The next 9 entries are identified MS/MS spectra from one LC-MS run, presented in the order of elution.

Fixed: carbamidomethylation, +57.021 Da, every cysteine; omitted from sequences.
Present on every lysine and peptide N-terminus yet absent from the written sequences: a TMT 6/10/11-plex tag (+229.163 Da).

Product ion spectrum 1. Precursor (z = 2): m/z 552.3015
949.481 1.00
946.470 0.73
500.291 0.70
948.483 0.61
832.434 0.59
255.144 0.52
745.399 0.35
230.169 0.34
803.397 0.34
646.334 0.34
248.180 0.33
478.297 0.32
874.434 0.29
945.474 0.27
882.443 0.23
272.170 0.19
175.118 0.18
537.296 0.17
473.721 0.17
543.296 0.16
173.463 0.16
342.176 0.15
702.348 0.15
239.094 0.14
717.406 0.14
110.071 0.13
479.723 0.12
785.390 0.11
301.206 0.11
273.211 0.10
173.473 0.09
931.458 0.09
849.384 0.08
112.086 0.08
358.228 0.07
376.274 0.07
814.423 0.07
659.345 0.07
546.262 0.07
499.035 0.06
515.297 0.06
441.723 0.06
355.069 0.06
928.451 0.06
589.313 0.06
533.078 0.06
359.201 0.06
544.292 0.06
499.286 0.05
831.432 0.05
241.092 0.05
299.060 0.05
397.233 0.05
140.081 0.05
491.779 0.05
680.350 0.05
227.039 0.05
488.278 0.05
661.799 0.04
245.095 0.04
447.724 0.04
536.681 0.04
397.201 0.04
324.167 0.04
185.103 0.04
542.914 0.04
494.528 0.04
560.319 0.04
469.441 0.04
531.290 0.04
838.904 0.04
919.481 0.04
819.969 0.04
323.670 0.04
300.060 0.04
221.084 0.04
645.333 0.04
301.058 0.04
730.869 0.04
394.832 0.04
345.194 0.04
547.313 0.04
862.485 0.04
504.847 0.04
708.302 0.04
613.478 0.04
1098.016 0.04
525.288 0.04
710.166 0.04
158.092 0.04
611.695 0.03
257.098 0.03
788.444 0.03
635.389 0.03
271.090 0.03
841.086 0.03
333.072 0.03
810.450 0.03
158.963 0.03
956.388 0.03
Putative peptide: AGSGSGVSPR - 99%
Peak assignments: 175.118 y1 | 272.170 y2 | 359.201 y3 | 515.297 y5 | 659.345 y7 | 803.397 y9 | 301.206 b1 | 358.228 b2 | 589.313 b5 | 646.334 b6 | 745.399 b7 | 832.434 b8 | 158.092 y1-NH3 | 255.144 y2-NH3 | 342.176 y3-NH3 | 785.390 y9-H2O | 814.423 b8-H2O | 273.211 a1 | 717.406 a7 | 543.296 parent-H2O++ | 112.086 Imm-R-NH3 | 230.169 cleaved tag

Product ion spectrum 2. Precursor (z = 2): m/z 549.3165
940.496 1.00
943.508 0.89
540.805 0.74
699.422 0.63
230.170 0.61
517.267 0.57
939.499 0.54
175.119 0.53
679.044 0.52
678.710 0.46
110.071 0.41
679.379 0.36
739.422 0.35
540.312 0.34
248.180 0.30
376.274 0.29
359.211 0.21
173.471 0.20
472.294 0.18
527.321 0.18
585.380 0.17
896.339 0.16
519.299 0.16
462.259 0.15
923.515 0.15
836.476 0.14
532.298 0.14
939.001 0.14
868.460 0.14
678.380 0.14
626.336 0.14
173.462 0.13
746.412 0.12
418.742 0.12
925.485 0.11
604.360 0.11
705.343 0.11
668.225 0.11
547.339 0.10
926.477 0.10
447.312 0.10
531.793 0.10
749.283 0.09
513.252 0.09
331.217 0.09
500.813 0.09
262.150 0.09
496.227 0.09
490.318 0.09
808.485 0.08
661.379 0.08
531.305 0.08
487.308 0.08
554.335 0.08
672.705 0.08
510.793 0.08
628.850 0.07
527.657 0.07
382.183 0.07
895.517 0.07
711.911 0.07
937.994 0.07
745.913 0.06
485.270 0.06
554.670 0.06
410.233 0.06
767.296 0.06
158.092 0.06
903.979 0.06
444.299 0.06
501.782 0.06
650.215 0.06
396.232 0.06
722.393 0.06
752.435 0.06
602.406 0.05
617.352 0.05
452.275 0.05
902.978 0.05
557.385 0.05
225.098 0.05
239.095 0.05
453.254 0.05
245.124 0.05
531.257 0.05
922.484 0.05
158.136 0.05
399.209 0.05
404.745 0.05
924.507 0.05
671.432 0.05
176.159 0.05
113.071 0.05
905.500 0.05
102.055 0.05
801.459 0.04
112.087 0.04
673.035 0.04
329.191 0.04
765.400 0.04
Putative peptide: ELLNHSR - 99%
Peak assignments: 175.119 y1 | 262.150 y2 | 399.209 y3 | 513.252 y4 | 626.336 y5 | 739.422 y6 | 359.211 b1 | 472.294 b2 | 585.380 b3 | 699.422 b4 | 836.476 b5 | 418.742 b5++ | 923.515 b6 | 462.259 b6++ | 158.092 y1-NH3 | 245.124 y2-NH3 | 382.183 y3-NH3 | 496.227 y4-NH3 | 722.393 y6-NH3 | 410.233 b5-NH3++ | 905.500 b6-H2O | 453.254 b6-H2O++ | 331.217 a1 | 444.299 a2 | 557.385 a3 | 671.432 a4 | 808.485 a5 | 895.517 a6 | 540.312 parent-H2O++ | 540.805 parent-NH3++ | 102.055 Imm-E | 110.071 Imm-H | 112.087 Imm-R-NH3 | 230.170 cleaved tag

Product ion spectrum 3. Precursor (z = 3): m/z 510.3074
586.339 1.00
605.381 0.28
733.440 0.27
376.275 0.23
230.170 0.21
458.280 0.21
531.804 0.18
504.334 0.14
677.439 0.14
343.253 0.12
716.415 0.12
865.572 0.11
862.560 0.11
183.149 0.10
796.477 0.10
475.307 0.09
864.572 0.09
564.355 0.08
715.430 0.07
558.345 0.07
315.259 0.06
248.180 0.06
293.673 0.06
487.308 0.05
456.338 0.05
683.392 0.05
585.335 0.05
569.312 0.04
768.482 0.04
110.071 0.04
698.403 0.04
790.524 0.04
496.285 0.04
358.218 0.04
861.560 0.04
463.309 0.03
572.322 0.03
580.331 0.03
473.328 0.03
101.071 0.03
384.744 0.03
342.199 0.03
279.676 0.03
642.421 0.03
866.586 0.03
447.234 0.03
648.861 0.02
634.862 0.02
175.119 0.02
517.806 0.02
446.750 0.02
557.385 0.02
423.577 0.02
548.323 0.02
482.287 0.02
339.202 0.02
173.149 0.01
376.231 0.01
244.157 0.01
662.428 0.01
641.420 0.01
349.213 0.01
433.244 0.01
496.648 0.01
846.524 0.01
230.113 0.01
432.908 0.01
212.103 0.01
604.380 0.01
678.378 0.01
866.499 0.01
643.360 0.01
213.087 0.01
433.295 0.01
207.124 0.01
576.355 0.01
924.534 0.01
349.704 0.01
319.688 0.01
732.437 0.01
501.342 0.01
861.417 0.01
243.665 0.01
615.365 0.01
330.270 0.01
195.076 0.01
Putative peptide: IDQPIQTQK - 99%
Peak assignments: 376.275 y1 | 504.334 y2 | 605.381 y3 | 733.440 y4 | 846.524 y5 | 343.253 b1 | 458.280 b2 | 586.339 b3 | 683.392 b4 | 796.477 b5 | 924.534 b6 | 487.308 y2-NH3 | 244.157 y2-NH3++ | 715.430 y4-H2O | 716.415 y4-NH3 | 358.218 y4-H2O++ | 569.312 b3-NH3 | 315.259 a1 | 558.345 a3 | 768.482 a5 | 212.103 internal QT-H2O | 230.113 internal QT | 339.202 internal QPI | 101.071 Imm-Q | 230.170 cleaved tag

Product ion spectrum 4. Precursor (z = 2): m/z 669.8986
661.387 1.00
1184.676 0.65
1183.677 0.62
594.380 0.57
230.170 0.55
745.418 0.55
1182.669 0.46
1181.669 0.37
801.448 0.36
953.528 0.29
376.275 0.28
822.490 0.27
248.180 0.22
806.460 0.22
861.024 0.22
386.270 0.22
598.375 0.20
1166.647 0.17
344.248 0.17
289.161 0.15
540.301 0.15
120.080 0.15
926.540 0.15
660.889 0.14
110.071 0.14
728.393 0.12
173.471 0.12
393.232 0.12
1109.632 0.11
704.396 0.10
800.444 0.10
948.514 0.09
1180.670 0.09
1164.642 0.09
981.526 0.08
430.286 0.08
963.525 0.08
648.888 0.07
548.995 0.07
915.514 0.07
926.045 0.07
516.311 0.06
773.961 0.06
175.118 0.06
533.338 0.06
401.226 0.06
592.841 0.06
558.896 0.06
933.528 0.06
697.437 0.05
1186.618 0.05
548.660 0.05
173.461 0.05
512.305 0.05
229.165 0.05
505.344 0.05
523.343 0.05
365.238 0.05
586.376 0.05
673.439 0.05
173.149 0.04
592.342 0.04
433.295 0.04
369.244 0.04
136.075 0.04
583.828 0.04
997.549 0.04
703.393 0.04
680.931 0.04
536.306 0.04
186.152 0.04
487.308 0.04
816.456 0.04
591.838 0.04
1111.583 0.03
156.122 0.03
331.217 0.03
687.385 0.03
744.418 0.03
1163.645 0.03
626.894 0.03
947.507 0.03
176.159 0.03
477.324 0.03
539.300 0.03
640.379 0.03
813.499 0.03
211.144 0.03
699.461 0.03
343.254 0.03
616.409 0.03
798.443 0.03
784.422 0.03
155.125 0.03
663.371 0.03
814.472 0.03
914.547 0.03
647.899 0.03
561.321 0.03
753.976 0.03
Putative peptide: RFPDAFK - 95%
Peak assignments: 376.275 y1 | 523.343 y2 | 594.380 y3 | 806.460 y5 | 953.528 y6 | 386.270 b1 | 533.338 b2 | 745.418 b4 | 816.456 b5 | 963.525 b6 | 516.311 b2-NH3 | 728.393 b4-NH3 | 798.443 b5-H2O | 505.344 a2 | 660.889 parent-H2O++ | 661.387 parent-NH3++ | 120.080 Imm-F | 230.170 cleaved tag

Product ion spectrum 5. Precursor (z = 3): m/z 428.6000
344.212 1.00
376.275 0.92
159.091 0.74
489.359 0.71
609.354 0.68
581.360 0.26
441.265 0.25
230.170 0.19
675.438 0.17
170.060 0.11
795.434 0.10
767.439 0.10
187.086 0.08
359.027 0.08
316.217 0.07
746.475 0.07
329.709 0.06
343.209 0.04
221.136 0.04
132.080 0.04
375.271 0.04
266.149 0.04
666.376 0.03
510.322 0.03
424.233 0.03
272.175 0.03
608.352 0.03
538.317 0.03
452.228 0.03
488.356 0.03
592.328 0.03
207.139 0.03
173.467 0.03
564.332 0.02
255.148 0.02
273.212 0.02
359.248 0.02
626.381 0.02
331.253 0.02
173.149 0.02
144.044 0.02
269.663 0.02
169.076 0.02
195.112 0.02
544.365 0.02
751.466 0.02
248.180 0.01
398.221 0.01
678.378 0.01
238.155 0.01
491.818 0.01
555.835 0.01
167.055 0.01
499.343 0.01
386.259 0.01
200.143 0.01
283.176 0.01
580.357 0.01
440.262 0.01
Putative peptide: NPPAWLK - 99%
Peak assignments: 376.275 y1 | 489.359 y2 | 675.438 y3 | 746.475 y4 | 344.212 b1 | 441.265 b2 | 538.317 b3 | 609.354 b4 | 795.434 b5 | 359.248 y1-NH3 | 329.709 y3-NH3++ | 424.233 b2-NH3 | 592.328 b4-NH3 | 316.217 a1 | 510.322 a3 | 581.360 a4 | 767.439 a5 | 195.112 internal PP | 266.149 internal PPA | 452.228 internal PPAW | 159.091 Imm-W | 230.170 cleaved tag

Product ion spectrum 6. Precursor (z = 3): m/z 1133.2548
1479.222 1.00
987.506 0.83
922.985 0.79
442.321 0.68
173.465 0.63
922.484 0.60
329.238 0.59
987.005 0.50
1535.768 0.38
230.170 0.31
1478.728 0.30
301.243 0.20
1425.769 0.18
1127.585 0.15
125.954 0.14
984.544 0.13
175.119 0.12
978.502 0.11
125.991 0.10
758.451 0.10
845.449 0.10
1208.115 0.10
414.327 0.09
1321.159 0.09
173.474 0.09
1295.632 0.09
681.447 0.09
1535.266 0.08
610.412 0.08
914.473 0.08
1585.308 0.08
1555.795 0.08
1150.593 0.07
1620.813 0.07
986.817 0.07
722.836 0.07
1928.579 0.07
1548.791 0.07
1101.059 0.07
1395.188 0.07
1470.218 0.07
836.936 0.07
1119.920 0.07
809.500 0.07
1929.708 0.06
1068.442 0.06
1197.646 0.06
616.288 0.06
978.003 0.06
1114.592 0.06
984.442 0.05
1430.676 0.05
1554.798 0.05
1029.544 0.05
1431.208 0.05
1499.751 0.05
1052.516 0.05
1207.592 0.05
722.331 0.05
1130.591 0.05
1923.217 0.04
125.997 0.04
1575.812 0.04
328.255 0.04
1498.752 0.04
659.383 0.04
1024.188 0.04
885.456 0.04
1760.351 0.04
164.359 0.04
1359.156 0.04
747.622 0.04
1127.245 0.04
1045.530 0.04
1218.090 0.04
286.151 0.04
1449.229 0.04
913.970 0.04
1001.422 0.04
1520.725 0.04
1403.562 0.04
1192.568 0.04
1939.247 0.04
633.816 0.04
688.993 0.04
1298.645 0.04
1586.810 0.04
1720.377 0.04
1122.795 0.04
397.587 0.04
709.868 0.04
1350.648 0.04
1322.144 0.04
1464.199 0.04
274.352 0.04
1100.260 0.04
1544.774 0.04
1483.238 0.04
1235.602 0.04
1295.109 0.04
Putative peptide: VLPAAQCEVLDEPGPPPREEPEVSAVVQR - 99%
Peak assignments: 175.119 y1 | 659.383 y6 | 758.451 y7 | 984.544 y9 | 845.449 y15++ | 922.484 y17++ | 987.005 y18++ | 1101.059 y20++ | 1150.593 y21++ | 1359.156 y24++ | 1478.728 y27++ | 1535.266 y28++ | 329.238 b1 | 442.321 b2 | 610.412 b4 | 681.447 b5 | 809.500 b6 | 1197.646 b9 | 1425.769 b11 | 1554.798 b12 | 1449.229 b25++ | 1498.752 b26++ | 286.151 y2-NH3 | 1575.812 y14-NH3 | 836.936 y15-NH3++ | 913.970 y17-NH3++ | 978.003 y18-H2O++ | 978.502 y18-NH3++ | 1350.648 y24-NH3++ | 1470.218 y27-NH3++ | 301.243 a1 | 414.327 a2 | 1127.245 parent-H2O+++ | 1127.585 parent-NH3+++ | 230.170 cleaved tag | 914.473 y17-NH3++ iso1 | 922.985 y17++ iso1 | 987.506 y18++ iso1 | 1479.222 y27++ iso1 | 1555.795 b12 iso1

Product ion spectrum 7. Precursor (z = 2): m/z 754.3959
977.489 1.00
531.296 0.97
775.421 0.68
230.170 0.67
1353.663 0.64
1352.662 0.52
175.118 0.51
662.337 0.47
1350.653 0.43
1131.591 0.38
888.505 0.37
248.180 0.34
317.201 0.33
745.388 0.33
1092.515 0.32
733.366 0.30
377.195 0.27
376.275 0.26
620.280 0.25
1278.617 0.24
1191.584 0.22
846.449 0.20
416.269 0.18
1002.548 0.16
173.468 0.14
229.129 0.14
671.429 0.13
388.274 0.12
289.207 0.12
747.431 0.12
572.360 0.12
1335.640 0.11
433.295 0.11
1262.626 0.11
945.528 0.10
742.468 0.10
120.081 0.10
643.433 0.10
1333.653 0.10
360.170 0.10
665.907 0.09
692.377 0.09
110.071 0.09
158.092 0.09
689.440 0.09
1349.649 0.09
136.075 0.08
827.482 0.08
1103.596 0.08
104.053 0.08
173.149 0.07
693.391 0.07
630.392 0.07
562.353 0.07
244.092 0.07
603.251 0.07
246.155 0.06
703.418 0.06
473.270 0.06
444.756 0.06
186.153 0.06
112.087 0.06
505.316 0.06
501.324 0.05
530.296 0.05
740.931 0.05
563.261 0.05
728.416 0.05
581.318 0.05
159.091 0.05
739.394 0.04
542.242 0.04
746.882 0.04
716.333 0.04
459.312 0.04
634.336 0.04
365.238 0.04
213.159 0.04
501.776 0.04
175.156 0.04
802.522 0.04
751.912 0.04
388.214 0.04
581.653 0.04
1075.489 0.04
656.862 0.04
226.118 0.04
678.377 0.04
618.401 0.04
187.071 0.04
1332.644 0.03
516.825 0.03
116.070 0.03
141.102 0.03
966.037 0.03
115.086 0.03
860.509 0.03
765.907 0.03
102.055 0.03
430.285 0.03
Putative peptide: SVDMLLGGEMAR - 99%
Peak assignments: 175.118 y1 | 246.155 y2 | 377.195 y3 | 563.261 y5 | 620.280 y6 | 733.366 y7 | 846.449 y8 | 977.489 y9 | 1092.515 y10 | 1191.584 y11 | 317.201 b1 | 416.269 b2 | 531.296 b3 | 662.337 b4 | 775.421 b5 | 888.505 b6 | 945.528 b7 | 1002.548 b8 | 1131.591 b9 | 1262.626 b10 | 158.092 y1-NH3 | 229.129 y2-NH3 | 360.170 y3-NH3 | 603.251 y6-NH3 | 716.333 y7-NH3 | 1075.489 y10-NH3 | 289.207 a1 | 388.274 a2 | 747.431 a5 | 860.509 a6 | 1103.596 a9 | 745.388 parent-H2O++ | 187.071 internal GE | 244.092 internal GGE | 102.055 Imm-E | 104.053 Imm-M | 112.087 Imm-R-NH3 | 230.170 cleaved tag

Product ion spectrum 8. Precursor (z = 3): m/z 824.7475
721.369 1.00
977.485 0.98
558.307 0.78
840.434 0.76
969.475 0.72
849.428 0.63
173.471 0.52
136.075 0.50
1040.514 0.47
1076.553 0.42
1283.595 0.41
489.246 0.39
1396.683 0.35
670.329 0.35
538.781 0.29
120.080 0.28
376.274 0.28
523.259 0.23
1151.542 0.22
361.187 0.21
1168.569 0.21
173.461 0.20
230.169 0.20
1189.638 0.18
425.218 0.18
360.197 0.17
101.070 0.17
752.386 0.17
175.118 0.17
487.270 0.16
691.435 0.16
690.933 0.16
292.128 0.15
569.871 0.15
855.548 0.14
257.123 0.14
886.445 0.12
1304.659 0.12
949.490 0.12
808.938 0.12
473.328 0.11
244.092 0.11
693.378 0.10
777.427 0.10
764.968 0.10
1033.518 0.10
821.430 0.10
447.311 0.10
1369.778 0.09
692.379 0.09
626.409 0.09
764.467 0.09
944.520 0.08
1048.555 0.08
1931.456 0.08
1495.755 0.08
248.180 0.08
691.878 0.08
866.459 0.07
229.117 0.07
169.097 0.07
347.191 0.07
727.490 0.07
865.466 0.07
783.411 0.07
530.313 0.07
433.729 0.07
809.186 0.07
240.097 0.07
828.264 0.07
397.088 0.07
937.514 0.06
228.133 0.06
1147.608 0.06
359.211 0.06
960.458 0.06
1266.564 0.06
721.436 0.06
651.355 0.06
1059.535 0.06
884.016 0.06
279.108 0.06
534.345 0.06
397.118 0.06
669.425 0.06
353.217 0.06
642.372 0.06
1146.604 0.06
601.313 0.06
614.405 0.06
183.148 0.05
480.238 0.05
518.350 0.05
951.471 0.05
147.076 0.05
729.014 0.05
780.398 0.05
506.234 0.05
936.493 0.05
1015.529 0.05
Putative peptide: EQAYQQVLDQAEGLFYGQR - 99%
Peak assignments: 175.118 y1 | 360.197 y3 | 523.259 y4 | 670.329 y5 | 783.411 y6 | 840.434 y7 | 969.475 y8 | 1040.514 y9 | 1168.569 y10 | 1283.595 y11 | 1396.683 y12 | 1495.755 y13 | 359.211 b1 | 487.270 b2 | 558.307 b3 | 721.369 b4 | 849.428 b5 | 977.485 b6 | 1076.553 b7 | 1189.638 b8 | 1304.659 b9 | 506.234 y4-NH3 | 951.471 y8-H2O | 1151.542 y10-NH3 | 1266.564 y11-NH3 | 960.458 b6-NH3 | 1059.535 b7-NH3 | 530.313 a3 | 693.378 a4 | 821.430 a5 | 949.490 a6 | 1048.555 a7 | 228.133 internal QV | 229.117 internal LD | 244.092 internal DQ | 257.123 internal QQ | 292.128 internal YQ | 101.070 Imm-Q | 120.080 Imm-F | 136.075 Imm-Y | 230.169 cleaved tag

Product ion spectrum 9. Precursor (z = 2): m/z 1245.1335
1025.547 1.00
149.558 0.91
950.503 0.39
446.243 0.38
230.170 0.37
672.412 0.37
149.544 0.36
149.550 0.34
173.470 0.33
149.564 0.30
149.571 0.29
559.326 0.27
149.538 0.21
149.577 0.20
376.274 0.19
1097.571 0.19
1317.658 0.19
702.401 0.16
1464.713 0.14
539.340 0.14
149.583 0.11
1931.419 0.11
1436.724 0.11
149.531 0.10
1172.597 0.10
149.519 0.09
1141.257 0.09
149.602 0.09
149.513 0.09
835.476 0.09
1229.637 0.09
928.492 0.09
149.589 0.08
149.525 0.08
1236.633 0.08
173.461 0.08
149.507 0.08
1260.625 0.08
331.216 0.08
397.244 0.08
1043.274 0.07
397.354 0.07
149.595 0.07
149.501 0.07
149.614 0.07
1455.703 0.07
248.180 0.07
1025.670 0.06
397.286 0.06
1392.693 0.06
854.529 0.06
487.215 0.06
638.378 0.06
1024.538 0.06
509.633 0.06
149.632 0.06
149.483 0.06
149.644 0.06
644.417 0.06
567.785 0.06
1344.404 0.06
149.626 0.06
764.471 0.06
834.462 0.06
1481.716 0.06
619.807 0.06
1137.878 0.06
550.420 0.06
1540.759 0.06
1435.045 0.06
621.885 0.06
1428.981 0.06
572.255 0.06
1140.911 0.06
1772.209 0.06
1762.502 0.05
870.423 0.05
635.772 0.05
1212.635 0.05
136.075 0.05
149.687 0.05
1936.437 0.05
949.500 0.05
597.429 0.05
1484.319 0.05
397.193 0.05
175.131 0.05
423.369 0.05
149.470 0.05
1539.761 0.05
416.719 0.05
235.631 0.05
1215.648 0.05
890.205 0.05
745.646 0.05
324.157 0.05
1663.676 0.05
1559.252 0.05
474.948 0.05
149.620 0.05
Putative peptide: TDLIYDFYGFPPEYYK - 99%
Peak assignments: 376.274 y1 | 539.340 y2 | 702.401 y3 | 928.492 y5 | 1025.547 y6 | 1172.597 y7 | 1229.637 y8 | 1392.693 y9 | 1539.761 y10 | 331.216 b1 | 446.243 b2 | 559.326 b3 | 672.412 b4 | 835.476 b5 | 950.503 b6 | 1097.571 b7 | 1260.625 b8 | 1317.658 b9 | 1464.713 b10 | 644.417 a4 | 1436.724 a10 | 1236.633 parent-NH3++ | 324.157 internal PPE | 487.215 internal PPEY | 136.075 Imm-Y | 230.170 cleaved tag | 1540.759 y10 iso1

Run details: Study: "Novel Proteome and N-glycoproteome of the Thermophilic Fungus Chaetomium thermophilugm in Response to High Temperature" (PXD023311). The material is from Thermochaetoides thermophila. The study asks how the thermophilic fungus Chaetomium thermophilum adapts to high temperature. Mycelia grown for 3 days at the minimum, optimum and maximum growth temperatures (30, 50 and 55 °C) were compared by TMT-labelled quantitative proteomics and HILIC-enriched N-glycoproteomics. Sample details: strain: CGMCC 3.17990; material: mycelium; medium: CCM medium; time: 3 days growth; temperature: 30, 50 and 55 °C mixed in one TMT set; fraction: 5. Digestion: trypsin. Acquired on Q Exactive Plus with HCD.